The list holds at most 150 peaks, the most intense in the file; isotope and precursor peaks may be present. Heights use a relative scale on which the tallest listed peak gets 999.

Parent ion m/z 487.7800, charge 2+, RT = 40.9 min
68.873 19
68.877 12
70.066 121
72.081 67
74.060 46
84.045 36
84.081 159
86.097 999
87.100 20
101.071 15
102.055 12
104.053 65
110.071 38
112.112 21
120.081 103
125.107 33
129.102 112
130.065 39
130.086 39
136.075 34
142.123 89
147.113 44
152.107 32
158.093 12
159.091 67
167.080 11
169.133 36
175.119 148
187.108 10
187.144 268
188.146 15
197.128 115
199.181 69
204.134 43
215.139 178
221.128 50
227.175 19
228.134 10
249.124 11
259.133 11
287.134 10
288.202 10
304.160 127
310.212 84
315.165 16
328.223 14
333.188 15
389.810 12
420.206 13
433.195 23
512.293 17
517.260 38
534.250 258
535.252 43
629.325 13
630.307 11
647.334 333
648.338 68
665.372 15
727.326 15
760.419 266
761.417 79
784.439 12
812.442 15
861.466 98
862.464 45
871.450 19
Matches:
1) LTILTEER 99%
Modifications: none; Calculated monoisotopic mass: 973.5444 Da; Backbone bonds with an ion: 6 of 7; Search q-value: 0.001; Order not shown by the fragments: T5-E6
Peak identities: 175.119 -> y1 +R, 304.160 -> y2 +E, 534.250 -> y4 +TE, 647.334 -> y5 +L, 760.419 -> y6 +I, 861.466 -> y7 +T, 215.139 -> b2 +LT, 328.223 -> b3 +I, 158.093 -> y1-NH3, 287.134 -> y2-NH3, 629.325 -> y5-H2O, 630.307 -> y5-NH3, 315.165 -> y5-H2O++, 197.128 -> b2-H2O, 310.212 -> b3-H2O, 187.144 -> a2, 199.181 -> int(IL-CO), 227.175 -> int(IL), 74.060 -> T immonium, 84.045 -> E-H2O immonium, 86.097 -> L/I immonium, 102.055 -> E immonium, 87.100 -> L/I immonium 13C, 188.146 -> a2 13C, 535.252 -> y4 13C, 648.338 -> y5 13C, 761.417 -> y6 13C, 862.464 -> y7 13C

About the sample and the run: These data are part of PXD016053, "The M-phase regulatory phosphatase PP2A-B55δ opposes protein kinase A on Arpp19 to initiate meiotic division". Organism: Xenopus laevis. Enzymatic digestion was performed using trypsin. The measurements were made on Q Exactive Plus.